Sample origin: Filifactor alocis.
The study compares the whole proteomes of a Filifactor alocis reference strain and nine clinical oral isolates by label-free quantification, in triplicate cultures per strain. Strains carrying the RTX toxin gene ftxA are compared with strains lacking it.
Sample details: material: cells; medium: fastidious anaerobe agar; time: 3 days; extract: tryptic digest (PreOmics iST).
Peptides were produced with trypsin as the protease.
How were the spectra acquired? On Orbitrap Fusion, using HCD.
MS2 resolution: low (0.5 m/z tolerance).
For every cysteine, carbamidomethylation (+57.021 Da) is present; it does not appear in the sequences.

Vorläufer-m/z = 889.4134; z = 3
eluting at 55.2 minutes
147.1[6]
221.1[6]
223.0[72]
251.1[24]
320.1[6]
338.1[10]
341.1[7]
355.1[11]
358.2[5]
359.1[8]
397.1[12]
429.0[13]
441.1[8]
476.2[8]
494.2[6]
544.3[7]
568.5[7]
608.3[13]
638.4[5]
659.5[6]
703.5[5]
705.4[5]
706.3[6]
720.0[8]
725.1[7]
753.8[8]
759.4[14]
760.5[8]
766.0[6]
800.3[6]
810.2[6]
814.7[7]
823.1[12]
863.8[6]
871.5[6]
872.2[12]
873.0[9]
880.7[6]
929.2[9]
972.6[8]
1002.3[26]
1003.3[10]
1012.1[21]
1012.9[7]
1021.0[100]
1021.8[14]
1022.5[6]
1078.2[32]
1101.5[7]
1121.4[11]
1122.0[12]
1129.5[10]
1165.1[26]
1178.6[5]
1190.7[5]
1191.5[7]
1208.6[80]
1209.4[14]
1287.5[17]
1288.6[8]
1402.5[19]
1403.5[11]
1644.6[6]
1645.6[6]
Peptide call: SYSSSNPSIVNKN[Deamidated]GEVNEGSAFYSK
Match probability: 95%
PTMs: deamidation on N13 | Molecular formula: C114H172N30O44 | Precursor error: +1.5 ppm | Share of listed intensity explained: 73% | Bond coverage: 18 of 24 | From protein: Copper amine oxidase domain protein (HMPREF0389_00784, D6GQ09) | Residues: 188-212 | Species: Filifactor alocis | Precursor neutral mass: 2665.218 Da | Residues the ladder does not order: S1-Y2, G14-E15, N17-E18, G19-A21, Y23-S24
Peaks accounted for: y19²⁺ 1021.0; y23²⁺ 1208.6; a2 223.0; y20²⁺ 1078.2; y22²⁺ 1165.1; y9 1002.3; b2 251.1; y19-H2O²⁺ 1012.1; y13 1402.5; y12 1287.5; y7 759.4; b6-H2O 608.3; y16²⁺ 872.2; y21²⁺ 1122.0; y15²⁺ 823.1; y3 397.1; y13 M+1 1403.5; b3 338.1; y9 M+1 1003.3; y17²⁺ 929.2; y7 M+1 760.5; y12 M+1 1288.6; y18²⁺ 972.6; y4 544.3; y10 1101.5; b8 810.2; b7-NH3 706.3; y1 147.1; y15 M+1 1645.6; b10 1022.5; b5-H2O 494.2; y15 1644.6; b3-H2O 320.1; y14²⁺ 766.0